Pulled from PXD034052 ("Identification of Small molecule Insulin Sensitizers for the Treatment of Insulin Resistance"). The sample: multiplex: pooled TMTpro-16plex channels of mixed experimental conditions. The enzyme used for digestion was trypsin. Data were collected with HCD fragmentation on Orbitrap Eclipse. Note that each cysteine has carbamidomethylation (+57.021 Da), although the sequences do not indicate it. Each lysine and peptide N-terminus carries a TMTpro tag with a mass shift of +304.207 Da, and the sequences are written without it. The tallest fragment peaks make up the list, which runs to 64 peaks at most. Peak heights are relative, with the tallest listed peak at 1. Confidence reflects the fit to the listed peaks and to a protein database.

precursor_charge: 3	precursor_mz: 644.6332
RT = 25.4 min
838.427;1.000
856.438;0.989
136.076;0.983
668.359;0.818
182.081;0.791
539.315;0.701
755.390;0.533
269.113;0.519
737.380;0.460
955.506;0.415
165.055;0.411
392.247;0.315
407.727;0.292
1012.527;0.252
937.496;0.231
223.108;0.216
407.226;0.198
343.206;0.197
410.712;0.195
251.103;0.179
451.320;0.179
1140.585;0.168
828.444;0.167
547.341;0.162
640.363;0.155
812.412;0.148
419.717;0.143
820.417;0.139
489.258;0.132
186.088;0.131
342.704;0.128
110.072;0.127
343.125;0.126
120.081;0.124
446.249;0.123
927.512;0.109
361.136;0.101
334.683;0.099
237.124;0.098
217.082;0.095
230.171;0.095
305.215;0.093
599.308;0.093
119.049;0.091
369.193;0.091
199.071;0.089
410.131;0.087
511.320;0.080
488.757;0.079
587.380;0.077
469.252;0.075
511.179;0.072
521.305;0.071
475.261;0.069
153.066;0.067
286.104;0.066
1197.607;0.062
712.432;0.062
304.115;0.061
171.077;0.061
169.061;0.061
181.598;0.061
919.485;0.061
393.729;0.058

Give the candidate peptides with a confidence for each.
* SFESTVGQGSDTYSY (secure)

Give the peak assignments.
120.08 -> imm F, 136.08 -> imm Y, 182.08 -> y1, 186.09 -> int(GQ), 199.07 -> int(ES-18), 217.08 -> int(ES), 251.10 -> y2-18, 269.11 -> y2, 286.10 -> int(SDT-18), 304.12 -> int(SDT), 305.22 -> cleaved tag, 361.14 -> int(GSDT), 392.25 -> b1, 511.32 -> a2, 521.31 -> b2-18, 539.32 -> b2, 640.36 -> a3, 668.36 -> b3, 737.38 -> b4-18, 755.39 -> b4, 828.44 -> a5, 838.43 -> b5-18, 856.44 -> b5, 927.51 -> a6, 937.50 -> b6-18, 955.51 -> b6, 1012.53 -> b7, 1140.59 -> b8, 1197.61 -> b9

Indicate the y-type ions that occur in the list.
y1 and y2.

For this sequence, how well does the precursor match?
A theoretical m/z of 644.6325 puts the error at +1.1 ppm.

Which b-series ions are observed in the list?
b1, b2, b3, b4, b5, b6, b7, b8 and b9.